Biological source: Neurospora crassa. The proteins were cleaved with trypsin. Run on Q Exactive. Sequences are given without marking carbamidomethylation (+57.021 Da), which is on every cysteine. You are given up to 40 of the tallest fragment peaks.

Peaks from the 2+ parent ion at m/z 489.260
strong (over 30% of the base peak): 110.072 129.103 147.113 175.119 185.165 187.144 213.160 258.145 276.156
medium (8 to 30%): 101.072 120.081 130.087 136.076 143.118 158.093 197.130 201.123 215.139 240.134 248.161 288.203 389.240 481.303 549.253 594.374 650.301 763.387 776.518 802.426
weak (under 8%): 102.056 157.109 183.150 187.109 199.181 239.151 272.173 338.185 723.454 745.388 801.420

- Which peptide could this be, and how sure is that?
  TLLTADDTK
Confidence: confident, 99%

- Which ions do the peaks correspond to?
  129.103 -> y1-H2O; 130.087 -> y1-NH3; 147.113 -> y1; 187.144 -> a2; 197.130 -> b2-H2O; 215.139 -> b2; 248.161 -> y2; 549.253 -> y5; 650.301 -> y6; 763.387 -> y7

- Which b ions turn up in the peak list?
  b2.